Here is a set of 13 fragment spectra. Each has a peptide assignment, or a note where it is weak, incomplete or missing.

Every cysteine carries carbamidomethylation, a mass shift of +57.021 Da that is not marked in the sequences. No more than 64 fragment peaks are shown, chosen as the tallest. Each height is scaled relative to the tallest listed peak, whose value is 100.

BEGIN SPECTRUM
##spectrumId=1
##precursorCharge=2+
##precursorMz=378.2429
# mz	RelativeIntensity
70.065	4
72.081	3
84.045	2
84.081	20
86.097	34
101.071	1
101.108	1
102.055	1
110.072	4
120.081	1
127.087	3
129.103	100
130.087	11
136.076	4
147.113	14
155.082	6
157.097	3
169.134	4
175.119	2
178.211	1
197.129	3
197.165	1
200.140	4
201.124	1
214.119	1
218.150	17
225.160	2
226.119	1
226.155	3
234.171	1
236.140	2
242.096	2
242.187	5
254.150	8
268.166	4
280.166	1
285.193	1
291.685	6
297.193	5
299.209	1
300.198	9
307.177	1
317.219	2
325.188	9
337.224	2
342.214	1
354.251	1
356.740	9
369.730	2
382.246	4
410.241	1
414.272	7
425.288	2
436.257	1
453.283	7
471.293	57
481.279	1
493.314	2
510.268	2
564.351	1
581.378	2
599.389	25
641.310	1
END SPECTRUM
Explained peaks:
- 147.113: y1+
- 218.150: y2+
- 317.219: y3+
- 414.272: y4+
- 471.293: y5+
- 599.389: y6+
- 300.198: y6++
- 129.103: y1-H2O+
- 130.087: y1-NH3+
- 200.140: y2-H2O+
- 201.124: y2-NH3+
- 299.209: y3-H2O+
- 291.685: y6-NH3++
- 127.087: internal GP-CO
- 155.082: internal GP
- 169.134: internal PV-CO
- 197.129: internal PV
- 254.150: internal GPV
- 268.166: internal PVA
- 325.188: internal GPVA
- 382.246: internal KGPV
- 70.065: imm P
- 72.081: imm V
- 84.081: imm K-NH3
- 86.097: imm L/I
- 101.108: imm K
Possible identities:
- [Acetyl]-LKGPVAK at M+1 [0.90]
Modifications: acetylation on the N-terminus | Monoisotopic mass: 753.4749 Da | Matched intensity: 81% | Bonds covered: 6 of 6 | Measured neutral mass: 754.471 Da (M+1 peak)

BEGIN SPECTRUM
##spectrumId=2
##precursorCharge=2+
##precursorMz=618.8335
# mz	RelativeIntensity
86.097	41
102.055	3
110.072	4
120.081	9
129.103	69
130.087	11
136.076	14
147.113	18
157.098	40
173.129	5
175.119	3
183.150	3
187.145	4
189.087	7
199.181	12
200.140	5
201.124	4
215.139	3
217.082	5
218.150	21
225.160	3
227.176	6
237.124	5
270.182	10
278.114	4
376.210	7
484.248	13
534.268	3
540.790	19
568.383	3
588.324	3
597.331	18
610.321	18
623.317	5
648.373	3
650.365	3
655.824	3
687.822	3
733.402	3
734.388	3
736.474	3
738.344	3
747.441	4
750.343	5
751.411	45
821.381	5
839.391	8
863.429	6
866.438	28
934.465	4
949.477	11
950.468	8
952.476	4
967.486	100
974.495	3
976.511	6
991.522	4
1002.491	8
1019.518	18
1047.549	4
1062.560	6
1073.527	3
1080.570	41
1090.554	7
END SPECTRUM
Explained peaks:
- 147.113: y1+
- 218.150: y2+
- 650.365: y5+
- 751.411: y6+
- 376.210: y6++
- 866.438: y7+
- 967.486: y8+
- 484.248: y8++
- 1080.570: y9+
- 540.790: y9++
- 129.103: y1-H2O+
- 130.087: y1-NH3+
- 200.140: y2-H2O+
- 201.124: y2-NH3+
- 733.402: y6-H2O+
- 734.388: y6-NH3+
- 949.477: y8-H2O+
- 950.468: y8-NH3+
- 1062.560: y9-H2O+
- 187.145: internal IT-CO
- 189.087: internal TD-CO
- 215.139: internal IT
- 217.082: internal TD
- 534.268: internal TRFE
- 86.097: imm L/I
- 102.055: imm E
- 120.081: imm F
Possible identities:
- [Acetyl]-IITDTRFEAK at M+1 [0.90]
Modifications: acetylation on the N-terminus | Monoisotopic mass: 1234.6558 Da | Matched intensity: 65% | Bonds covered: 7 of 9 | Measured neutral mass: 1235.652 Da (M+1 peak)

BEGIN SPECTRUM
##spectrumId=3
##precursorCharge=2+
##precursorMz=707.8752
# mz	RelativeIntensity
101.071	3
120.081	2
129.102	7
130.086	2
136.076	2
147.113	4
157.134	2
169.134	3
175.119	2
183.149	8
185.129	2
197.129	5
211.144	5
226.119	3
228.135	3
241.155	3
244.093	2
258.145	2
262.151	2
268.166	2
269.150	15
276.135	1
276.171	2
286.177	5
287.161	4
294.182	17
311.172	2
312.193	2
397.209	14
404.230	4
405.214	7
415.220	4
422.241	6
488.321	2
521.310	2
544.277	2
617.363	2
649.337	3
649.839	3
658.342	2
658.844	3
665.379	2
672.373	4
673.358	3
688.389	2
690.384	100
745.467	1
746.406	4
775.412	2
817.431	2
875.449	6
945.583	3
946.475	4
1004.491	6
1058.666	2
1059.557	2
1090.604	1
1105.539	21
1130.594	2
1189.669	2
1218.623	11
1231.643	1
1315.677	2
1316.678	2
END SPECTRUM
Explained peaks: none
Possible identities: none found
Measured neutral mass: 1413.736 Da

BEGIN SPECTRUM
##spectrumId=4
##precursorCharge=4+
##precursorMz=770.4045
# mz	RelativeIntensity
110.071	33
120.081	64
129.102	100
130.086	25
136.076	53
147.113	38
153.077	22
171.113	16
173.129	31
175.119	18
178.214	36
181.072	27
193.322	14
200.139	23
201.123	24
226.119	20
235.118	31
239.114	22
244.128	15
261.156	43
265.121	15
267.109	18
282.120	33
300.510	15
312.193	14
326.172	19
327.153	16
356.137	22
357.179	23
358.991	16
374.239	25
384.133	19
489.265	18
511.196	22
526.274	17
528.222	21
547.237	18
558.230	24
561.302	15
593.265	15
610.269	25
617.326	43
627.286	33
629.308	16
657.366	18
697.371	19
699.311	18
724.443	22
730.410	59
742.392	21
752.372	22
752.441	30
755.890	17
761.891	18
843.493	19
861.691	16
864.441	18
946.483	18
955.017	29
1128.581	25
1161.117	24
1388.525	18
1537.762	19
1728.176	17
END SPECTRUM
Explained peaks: none
Possible identities: unidentified
Measured neutral mass: 3077.589 Da

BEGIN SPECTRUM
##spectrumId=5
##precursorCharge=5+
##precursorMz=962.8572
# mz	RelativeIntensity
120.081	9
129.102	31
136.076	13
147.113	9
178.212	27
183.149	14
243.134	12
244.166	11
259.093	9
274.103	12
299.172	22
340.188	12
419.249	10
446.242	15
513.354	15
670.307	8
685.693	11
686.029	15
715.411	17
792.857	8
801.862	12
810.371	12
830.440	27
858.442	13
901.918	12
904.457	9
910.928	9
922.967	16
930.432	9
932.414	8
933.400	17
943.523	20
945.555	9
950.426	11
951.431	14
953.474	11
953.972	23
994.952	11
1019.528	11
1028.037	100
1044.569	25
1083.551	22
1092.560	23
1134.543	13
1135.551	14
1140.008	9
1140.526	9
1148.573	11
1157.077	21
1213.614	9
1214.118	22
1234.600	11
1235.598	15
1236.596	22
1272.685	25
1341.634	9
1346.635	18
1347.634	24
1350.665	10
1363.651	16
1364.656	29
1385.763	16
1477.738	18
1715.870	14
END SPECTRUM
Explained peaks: none
Possible identities: no confident match
Measured neutral mass: 4809.250 Da

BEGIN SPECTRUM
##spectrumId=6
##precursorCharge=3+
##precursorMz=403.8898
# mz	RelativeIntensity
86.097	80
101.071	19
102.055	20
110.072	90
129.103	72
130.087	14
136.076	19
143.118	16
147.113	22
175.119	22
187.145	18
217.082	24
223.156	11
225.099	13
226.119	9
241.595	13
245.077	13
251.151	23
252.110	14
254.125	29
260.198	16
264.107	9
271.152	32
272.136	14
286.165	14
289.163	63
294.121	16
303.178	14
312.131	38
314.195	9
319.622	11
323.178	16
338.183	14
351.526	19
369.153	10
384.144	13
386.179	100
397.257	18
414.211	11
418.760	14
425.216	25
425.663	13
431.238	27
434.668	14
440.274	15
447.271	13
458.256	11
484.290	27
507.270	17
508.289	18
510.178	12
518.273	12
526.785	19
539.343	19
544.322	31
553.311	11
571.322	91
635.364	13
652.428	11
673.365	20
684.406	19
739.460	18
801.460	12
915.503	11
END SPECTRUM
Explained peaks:
- 175.119: y1+
- 303.178: y2+
- 431.238: y3+
- 544.322: y4+
- 673.365: y5+
- 801.460: y6+
- 915.503: y7+
- 458.256: y7++
- 526.785: y8++
- 351.526: y8+++
- 414.211: y3-NH3+
- 518.273: b4-NH3+
- 86.097: imm L/I
- 101.071: imm Q
- 102.055: imm E
- 110.072: imm H
Possible identities:
- [Acetyl]-IHNKELQQR at M+2 [0.90]
Modifications: acetylation on the N-terminus | Monoisotopic mass: 1206.6469 Da | Matched intensity: 28% | Bonds covered: 8 of 8 | Measured neutral mass: 1208.648 Da (M+2 peak)

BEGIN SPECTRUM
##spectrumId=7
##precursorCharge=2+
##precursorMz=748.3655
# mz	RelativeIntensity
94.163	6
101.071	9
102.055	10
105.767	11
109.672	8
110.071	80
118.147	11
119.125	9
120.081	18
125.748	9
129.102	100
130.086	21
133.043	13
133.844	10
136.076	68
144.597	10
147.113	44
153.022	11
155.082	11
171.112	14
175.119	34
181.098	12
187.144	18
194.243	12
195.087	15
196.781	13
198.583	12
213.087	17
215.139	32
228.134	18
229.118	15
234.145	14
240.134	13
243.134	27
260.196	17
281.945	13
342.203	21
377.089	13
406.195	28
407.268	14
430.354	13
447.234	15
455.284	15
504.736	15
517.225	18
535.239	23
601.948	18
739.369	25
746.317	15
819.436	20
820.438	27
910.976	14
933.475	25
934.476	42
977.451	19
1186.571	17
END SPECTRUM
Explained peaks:
- 147.113: y1+
- 260.196: y2+
- 407.268: y3+
- 229.118: b2+
- 342.203: b3+
- 455.284: b4+
- 129.102: y1-H2O+
- 130.086: y1-NH3+
- 102.055: a1+
- 120.081: imm F
- 136.076: imm Y
Possible identities:
- EVLLENFY[Phospho]FLK at M+1 [0.80]
- EVLLEN[Deamidated]FY[Phospho]FLK [0.10]
Measured neutral mass: 1494.716 Da (M+1 peak)

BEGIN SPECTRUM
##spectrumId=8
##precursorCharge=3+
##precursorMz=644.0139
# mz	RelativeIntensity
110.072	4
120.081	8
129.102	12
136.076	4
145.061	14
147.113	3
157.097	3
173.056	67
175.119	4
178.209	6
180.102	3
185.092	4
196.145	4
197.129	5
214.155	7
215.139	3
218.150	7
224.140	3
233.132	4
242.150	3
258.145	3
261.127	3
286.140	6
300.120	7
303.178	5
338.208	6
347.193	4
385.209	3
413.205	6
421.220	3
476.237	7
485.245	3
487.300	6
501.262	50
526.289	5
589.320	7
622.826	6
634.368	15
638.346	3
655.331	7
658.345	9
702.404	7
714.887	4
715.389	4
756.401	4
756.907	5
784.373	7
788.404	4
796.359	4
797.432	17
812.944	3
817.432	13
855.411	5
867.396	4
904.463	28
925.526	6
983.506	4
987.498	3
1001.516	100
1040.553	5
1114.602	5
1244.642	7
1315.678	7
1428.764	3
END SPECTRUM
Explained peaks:
- 175.119: y1+
- 487.300: y4+
- 634.368: y5+
- 797.432: y6+
- 925.526: y7+
- 1040.553: y8+
- 1244.642: y10+
- 622.826: y10++
- 1315.678: y11+
- 658.345: y11++
- 1428.764: y12+
- 714.887: y12++
- 788.404: y13++
- 242.150: b2+
- 756.401: y13-CH4SO++
- 224.140: b2-H2O+
- 338.208: b3-NH3+
- 485.245: b4-NH3+
- 987.498: b9-H2O+
- 214.155: a2+
- 120.081: imm F
- 136.076: imm Y
- 715.389: y12++ isotope
- 756.907: y13-CH4SO++ isotope
Possible identities:
- QLIM[Oxidation]IAGFDKYFQIAR [0.99]
Modifications: oxidation on M4 | Monoisotopic mass: 1929.0182 Da | Mass error: +0.8 ppm | Matched intensity: 24% | Bonds covered: 11 of 15 | Measured neutral mass: 1929.020 Da

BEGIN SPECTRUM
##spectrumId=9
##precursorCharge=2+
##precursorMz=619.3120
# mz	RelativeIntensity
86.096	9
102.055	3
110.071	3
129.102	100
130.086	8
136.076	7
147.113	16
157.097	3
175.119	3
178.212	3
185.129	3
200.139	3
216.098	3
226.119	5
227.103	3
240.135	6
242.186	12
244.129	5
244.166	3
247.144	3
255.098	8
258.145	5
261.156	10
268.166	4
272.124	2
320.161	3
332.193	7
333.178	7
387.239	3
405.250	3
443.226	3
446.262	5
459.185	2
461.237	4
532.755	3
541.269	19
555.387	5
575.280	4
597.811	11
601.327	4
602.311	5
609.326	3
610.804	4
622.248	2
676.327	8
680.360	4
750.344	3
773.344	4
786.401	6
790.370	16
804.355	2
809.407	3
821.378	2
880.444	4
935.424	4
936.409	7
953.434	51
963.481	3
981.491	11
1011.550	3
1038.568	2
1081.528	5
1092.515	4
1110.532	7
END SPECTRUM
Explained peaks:
- 147.113: y1+
- 261.156: y2+
- 332.193: y3+
- 461.237: y4+
- 575.280: y5+
- 676.327: y6+
- 790.370: y7+
- 953.434: y8+
- 1081.528: y9+
- 541.269: y9++
- 129.102: y1-H2O+
- 130.086: y1-NH3+
- 244.129: y2-NH3+
- 443.226: y4-H2O+
- 773.344: y7-NH3+
- 935.424: y8-H2O+
- 936.409: y8-NH3+
- 532.755: y9-NH3++
- 459.185: internal NTNE
- 86.096: imm L/I
- 102.055: imm E
- 136.076: imm Y
Possible identities:
- [Acetyl]-LKYNTNEANK at M+1 [0.90]
Modifications: acetylation on the N-terminus | Monoisotopic mass: 1235.6146 Da | Matched intensity: 62% | Bonds covered: 9 of 9 | Measured neutral mass: 1236.609 Da (M+1 peak)

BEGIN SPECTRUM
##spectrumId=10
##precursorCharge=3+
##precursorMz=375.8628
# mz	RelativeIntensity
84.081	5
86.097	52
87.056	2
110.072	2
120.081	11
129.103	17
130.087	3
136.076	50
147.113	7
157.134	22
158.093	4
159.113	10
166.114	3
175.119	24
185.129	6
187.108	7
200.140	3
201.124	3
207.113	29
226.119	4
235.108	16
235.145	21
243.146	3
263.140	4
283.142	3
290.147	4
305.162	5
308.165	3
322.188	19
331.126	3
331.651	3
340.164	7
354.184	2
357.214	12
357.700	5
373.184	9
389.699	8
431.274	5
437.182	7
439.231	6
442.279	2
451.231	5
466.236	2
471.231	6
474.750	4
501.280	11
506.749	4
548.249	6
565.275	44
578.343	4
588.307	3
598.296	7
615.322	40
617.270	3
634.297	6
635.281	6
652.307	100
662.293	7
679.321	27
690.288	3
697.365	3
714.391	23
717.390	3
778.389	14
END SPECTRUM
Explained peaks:
- 175.119: y1+
- 290.147: y2+
- 437.182: y3+
- 565.275: y4+
- 283.142: y4++
- 679.321: y5+
- 340.164: y5++
- 778.389: y6+
- 389.699: y6++
- 471.231: y7++
- 506.749: y8++
- 185.129: b2+
- 158.093: y1-NH3+
- 373.184: y3-CH4SO+
- 501.280: y4-CH4SO+
- 548.249: y4-NH3+
- 615.322: y5-CH4SO+
- 662.293: y5-NH3+
- 308.165: y5-CH4SO++
- 331.651: y5-NH3++
- 714.391: y6-CH4SO+
- 357.700: y6-CH4SO++
- 439.231: y7-CH4SO++
- 474.750: y8-CH4SO++
- 157.134: a2+
- 84.081: imm K-NH3
- 86.097: imm L/I
- 87.056: imm N
- 136.076: imm Y
Possible identities:
- LAYVNKM[Oxidation]DR [0.99]
Modifications: oxidation on M7 | Monoisotopic mass: 1124.5648 Da | Mass error: +1.5 ppm | Matched intensity: 55% | Bonds covered: 8 of 8 | Measured neutral mass: 1124.567 Da

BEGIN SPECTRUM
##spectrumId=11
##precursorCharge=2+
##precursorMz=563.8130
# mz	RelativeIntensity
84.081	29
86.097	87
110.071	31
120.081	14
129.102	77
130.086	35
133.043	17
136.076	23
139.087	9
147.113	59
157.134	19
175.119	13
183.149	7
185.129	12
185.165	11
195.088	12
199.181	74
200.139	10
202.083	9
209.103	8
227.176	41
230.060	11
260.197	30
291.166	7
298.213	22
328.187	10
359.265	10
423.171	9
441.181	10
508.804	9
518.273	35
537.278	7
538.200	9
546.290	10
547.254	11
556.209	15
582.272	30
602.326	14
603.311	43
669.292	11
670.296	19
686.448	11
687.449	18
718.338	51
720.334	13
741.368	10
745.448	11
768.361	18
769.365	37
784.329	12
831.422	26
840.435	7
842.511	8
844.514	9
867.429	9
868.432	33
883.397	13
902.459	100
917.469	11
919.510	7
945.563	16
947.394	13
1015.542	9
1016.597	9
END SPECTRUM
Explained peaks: none
Possible identities: no reliable match
Measured neutral mass: 1125.611 Da

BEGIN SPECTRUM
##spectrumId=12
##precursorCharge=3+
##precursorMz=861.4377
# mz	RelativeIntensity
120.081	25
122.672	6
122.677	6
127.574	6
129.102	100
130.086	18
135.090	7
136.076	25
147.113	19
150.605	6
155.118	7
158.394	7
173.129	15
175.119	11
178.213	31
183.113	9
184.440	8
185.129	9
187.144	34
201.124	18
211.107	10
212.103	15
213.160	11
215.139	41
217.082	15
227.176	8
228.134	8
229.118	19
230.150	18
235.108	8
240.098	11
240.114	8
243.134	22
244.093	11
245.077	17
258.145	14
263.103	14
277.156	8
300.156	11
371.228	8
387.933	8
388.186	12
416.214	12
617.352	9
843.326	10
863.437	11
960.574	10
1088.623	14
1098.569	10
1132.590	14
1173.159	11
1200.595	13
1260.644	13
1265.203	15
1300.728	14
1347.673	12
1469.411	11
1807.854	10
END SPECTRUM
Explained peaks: none
Possible identities: no confident match
Measured neutral mass: 2581.291 Da

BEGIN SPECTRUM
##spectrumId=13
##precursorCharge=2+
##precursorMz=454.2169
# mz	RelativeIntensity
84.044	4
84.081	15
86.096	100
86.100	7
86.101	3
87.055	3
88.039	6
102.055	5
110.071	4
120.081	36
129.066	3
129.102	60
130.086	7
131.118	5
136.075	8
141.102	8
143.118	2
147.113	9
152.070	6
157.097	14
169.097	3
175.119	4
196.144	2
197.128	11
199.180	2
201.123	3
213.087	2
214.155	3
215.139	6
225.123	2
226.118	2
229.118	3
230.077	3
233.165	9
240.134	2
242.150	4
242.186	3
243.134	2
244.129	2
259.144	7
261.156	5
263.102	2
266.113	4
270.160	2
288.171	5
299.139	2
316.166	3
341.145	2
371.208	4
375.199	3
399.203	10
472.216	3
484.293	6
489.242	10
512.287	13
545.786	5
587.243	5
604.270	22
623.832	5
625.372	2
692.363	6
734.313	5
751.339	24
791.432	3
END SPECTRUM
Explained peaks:
- 147.113: y1+
- 261.156: y2+
- 375.199: y3+
- 489.242: y4+
- 604.270: y5+
- 751.339: y6+
- 129.102: y1-H2O+
- 130.086: y1-NH3+
- 244.129: y2-NH3+
- 472.216: y4-NH3+
- 587.243: y5-NH3+
- 734.313: y6-NH3+
- 230.077: internal DN
- 263.102: internal FD
- 84.081: imm K-NH3
- 86.096: imm L/I
- 87.055: imm N
- 88.039: imm D
- 120.081: imm F
Possible identities:
- [Acetyl]-LFDNNNK at M+1 [0.90]
Modifications: acetylation on the N-terminus | Monoisotopic mass: 905.4243 Da | Matched intensity: 60% | Bonds covered: 6 of 6 | Measured neutral mass: 906.419 Da (M+1 peak)

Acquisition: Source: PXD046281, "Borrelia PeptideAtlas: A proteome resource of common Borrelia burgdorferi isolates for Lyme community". The sample was taken from Borreliella burgdorferi. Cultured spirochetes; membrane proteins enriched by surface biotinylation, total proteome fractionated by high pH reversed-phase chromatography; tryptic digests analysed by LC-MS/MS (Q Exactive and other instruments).